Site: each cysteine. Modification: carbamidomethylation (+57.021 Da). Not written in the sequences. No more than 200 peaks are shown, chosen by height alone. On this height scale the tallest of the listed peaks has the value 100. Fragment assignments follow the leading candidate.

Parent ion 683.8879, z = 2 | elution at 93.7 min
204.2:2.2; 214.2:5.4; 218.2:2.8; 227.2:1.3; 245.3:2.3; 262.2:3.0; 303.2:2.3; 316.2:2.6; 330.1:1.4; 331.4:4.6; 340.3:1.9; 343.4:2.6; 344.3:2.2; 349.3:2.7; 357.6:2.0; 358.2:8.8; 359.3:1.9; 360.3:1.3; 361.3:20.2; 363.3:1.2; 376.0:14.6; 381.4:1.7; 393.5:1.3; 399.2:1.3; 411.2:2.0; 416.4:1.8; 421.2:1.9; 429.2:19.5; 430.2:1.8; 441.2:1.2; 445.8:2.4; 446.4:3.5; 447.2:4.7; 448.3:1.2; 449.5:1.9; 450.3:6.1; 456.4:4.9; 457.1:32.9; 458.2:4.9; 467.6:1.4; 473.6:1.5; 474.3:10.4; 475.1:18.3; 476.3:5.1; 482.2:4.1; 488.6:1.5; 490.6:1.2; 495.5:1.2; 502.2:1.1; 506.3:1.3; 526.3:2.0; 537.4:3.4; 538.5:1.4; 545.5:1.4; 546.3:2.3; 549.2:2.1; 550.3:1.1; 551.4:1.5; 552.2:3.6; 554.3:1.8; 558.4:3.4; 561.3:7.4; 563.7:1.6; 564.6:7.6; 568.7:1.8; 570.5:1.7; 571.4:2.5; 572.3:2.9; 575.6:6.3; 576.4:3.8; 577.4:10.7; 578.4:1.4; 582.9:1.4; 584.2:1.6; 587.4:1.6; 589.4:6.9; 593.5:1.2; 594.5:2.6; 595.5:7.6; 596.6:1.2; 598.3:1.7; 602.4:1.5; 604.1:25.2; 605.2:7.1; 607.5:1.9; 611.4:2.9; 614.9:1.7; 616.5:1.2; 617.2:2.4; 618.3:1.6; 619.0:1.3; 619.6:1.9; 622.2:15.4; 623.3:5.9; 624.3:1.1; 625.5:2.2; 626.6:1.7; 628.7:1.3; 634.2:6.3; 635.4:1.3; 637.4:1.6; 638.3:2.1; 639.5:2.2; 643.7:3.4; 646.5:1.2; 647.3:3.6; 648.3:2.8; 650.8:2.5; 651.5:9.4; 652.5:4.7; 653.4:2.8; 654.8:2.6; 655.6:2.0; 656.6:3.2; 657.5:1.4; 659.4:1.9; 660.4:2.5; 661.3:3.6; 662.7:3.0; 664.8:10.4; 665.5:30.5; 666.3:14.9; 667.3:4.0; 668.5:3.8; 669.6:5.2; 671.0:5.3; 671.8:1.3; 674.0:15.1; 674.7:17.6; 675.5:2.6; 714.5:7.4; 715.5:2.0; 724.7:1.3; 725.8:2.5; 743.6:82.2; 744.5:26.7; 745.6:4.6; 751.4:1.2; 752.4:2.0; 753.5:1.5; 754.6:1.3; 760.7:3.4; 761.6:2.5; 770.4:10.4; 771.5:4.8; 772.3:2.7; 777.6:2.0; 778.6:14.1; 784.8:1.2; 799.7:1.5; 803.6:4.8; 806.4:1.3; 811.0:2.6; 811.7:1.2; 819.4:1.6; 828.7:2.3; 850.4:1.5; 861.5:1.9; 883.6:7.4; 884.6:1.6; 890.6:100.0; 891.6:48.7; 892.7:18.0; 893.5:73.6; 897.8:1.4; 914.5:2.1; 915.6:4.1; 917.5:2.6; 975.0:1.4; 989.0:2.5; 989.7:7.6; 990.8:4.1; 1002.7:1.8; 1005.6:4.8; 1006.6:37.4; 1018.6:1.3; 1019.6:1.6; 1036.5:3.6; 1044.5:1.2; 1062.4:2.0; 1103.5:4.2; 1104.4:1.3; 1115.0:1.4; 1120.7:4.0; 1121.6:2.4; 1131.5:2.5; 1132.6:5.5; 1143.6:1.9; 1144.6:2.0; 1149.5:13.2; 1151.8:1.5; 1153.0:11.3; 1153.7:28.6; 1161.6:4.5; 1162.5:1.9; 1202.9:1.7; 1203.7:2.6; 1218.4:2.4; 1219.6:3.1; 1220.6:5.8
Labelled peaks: b2 at 214.2; b3 at 361.3; a4 at 446.4; y4 at 450.3; b4-NH3 at 457.1; b4-NH3 M+1 at 458.2; b4 at 474.3; b5-H2O at 571.4; b5-NH3 at 572.3; y10++ at 577.4; b5 at 589.4; precursor-H2O++ at 674.7; y7 at 778.6; b7 at 803.6; y8 at 893.5; b8 at 917.5; y9 at 1006.6; y10 at 1153.7
Candidate sequences:
1. VNFIDVDNLIAK[+6.0201] (confidence 99%)
Monoisotopic mass: 1365.7599 Da
Precursor error: +1.0 ppm
Matched intensity: 24%
Bond coverage: 6 of 11
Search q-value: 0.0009
Protein match: Small ribosomal subunit protein mS26 (PET123, P17558)
Residues: 66-77

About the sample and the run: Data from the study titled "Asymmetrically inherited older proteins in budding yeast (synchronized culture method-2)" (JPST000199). The sample was sourced from Saccharomyces cerevisiae. Conditions of this sample: run type: fraction series; material: daughter cells; time: one synchronized cell cycle from virgin G1 cells; fraction: 3. Protease for the digest: trypsin. Instrument of acquisition: LTQ Orbitrap. Expect fragment mass errors of up to 0.5 m/z.